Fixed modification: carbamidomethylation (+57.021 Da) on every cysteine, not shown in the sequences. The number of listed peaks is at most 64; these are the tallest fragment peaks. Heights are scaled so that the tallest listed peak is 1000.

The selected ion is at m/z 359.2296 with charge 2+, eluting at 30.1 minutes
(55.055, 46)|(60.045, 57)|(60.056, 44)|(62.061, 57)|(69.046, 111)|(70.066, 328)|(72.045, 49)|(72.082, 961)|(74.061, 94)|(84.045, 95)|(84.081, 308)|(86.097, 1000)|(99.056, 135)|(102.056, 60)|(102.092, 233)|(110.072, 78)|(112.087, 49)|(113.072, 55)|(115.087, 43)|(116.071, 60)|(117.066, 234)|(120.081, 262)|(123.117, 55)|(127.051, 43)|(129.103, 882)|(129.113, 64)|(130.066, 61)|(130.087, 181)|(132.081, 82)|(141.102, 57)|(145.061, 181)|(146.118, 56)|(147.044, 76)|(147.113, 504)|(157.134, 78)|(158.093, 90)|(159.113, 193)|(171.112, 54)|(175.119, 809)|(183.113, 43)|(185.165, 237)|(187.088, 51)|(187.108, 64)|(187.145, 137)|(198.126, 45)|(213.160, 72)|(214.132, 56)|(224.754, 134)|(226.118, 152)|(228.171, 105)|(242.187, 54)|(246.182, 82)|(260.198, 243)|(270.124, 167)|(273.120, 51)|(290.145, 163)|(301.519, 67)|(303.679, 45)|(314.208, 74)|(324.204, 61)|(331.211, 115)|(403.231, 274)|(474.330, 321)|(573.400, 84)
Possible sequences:
1. GSVITIK | 90%
Molecular formula: C32H60N8O10
Matched intensity: 50%
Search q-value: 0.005
Precursor neutral mass: 716.445 Da
Stretches of unproven order: G1-S2, I4-T5
Interpreted peaks: 60.05 is S immonium; 72.08 is V immonium; 74.06 is T immonium; 84.08 is K-NH3 immonium; 86.10 is L/I immonium; 117.07 is a2+; 127.05 is b2-H2O+; 129.10 is y1-H2O+; 130.09 is y1-NH3+; 145.06 is b2+; 147.11 is y1+; 226.12 is b3-H2O+; 242.19 is y2-H2O+; 260.20 is y2+; 314.21 is VIT internal; 474.33 is y4+; 573.40 is y5+

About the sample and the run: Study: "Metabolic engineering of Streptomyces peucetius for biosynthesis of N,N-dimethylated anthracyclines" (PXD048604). Source organism: Streptomyces peucetius subsp. caesius. Protein cleavage by trypsin. Mass spectrometer Q Exactive HF, fragmentation HCD.